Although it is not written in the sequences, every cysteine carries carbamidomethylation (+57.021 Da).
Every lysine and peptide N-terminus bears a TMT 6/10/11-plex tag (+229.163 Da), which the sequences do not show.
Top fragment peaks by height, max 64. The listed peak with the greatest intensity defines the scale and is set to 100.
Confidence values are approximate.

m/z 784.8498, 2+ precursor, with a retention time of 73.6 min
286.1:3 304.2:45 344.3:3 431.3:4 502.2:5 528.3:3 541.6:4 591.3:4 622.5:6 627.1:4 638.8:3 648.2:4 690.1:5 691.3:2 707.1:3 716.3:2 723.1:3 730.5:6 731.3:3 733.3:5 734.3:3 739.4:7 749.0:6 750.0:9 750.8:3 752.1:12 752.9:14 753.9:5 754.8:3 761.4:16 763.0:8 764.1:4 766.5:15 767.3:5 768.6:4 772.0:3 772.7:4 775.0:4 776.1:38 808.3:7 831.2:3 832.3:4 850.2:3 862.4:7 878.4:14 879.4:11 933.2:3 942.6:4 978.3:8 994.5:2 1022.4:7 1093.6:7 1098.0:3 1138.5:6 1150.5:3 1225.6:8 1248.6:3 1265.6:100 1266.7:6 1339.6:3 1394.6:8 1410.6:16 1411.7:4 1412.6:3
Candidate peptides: {"NSCGITCAGDER": "99%"}
Modifications: only the fixed ones | Molecular formula: C57[13C]4H102N19[15N]O24S2 | Matched intensity: 54% | Bond coverage: 11 of 11 | Measured neutral mass: 1567.685 Da | Order not shown by the fragments: none
Peak annotations: 304.2 y2 +ER | 808.3 y7 | 1138.5 y10 +CGI | 1225.6 y11 +S | 344.3 b1 +N | 431.3 b2 +S | 591.3 b3 +C | 648.2 b4 +G | 761.4 b5 +I | 862.4 b6 +T | 1022.4 b7 +C | 1093.6 b8 +A | 1150.5 b9 +G | 1265.6 b10 +D | 1394.6 b11 +E | 286.1 y2-H2O | 1248.6 b10-NH3 | 994.5 a7 | 776.1 parent-H2O^2+ | 1266.7 b10 iso1

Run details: Organism(s): Rattus norvegicus. Recorded for this sample: strain: Han Wistar (RjHan:WI); time: 12 weeks on diet; diet: CDAA and CSAA animals mixed in one TMT plex. Proteins were subjected to digestion with trypsin. Instrument: Orbitrap Fusion Lumos; fragmentation: CID. Expect fragment mass errors of up to 0.5 m/z.